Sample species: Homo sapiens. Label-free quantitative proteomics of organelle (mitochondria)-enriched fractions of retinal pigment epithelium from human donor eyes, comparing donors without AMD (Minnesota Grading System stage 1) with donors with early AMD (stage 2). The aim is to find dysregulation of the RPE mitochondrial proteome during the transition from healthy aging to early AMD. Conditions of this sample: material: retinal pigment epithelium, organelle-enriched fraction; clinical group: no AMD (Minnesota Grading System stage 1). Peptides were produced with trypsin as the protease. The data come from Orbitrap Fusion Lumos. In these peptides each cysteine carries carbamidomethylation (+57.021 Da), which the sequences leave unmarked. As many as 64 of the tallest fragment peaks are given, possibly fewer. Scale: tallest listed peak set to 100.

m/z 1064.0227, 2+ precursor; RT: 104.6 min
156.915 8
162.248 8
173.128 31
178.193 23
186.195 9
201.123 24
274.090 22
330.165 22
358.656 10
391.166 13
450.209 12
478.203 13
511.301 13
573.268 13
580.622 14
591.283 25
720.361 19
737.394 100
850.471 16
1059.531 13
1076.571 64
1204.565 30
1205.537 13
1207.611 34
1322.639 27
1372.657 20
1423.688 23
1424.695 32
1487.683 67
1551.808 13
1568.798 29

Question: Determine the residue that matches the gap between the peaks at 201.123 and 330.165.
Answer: Between the peaks lies a gap of 129.042, matching glutamate (E), for which the residue mass is 129.043.

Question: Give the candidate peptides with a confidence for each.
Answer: TVEFNLTDMPEIPENHLK - 99%

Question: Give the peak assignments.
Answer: y(6) 737.394 | y(9) 1076.571 | y(10) 1207.611 | y(12) iso1 1424.695 | a(2) 173.128 | y(11) 1322.639 | b(5) 591.283 | b(2) 201.123 | y(12) 1423.688 | b(3) 330.165 | b(12)-18 1372.657 | y(6)-17 720.361 | y(7) 850.471 | int(PENH) 478.203 | y(4) 511.301 | b(5)-18 573.268

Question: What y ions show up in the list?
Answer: y4, y6, y7, y9, y10, y11 and y12.

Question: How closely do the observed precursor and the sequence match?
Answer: Expected m/z 1064.0250; deviation -2.1 ppm.

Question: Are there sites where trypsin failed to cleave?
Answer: There are none.

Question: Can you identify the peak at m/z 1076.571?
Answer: The annotation at m/z 1076.571 is y(9), which stands for the last 9 residues (PEIPENHLK), charge 1+.